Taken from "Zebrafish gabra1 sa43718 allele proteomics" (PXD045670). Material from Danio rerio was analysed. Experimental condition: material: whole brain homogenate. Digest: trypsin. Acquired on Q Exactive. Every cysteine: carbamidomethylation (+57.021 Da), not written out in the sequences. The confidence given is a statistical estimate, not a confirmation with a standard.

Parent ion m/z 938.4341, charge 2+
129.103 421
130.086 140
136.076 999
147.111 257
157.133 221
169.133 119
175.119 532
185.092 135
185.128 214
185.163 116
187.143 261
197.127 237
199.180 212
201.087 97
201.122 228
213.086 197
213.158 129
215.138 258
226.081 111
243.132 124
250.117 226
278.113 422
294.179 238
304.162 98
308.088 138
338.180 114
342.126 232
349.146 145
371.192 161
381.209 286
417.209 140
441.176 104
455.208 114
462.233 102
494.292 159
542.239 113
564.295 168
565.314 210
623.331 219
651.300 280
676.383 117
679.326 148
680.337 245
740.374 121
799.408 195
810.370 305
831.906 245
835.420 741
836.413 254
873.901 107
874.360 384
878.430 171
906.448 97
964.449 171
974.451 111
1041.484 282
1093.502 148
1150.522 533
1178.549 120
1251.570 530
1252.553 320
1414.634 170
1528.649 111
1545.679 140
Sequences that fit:
1. ALYNYTGEEPDELSFK (secure)
PTMs: none
Theoretical neutral mass: 1874.8574 Da
Backbone bonds with an ion: 12 of 15
Protein match: Uncharacterized protein isoform X1 (zgc:91999, A0AC58IQ59)
Residues: 336-351
Species: Danio rerio
Neutral mass: 1874.854 Da
Identified fragments: 136.076 = Imm-Y, 835.420 = y7, 1150.522 = y10, 1251.570 = y11, 129.103 = y1-H2O, 381.209 = y3, 147.111 = y1, 294.179 = y2, 342.126 = int. EPD, 157.133 = a2, 623.331 = y5, 185.128 = b2, 964.449 = y8, 1414.634 = y12, 494.292 = y4, 1093.502 = y9, 130.086 = y1-NH3, 441.176 = int. YNY, 462.233 = b4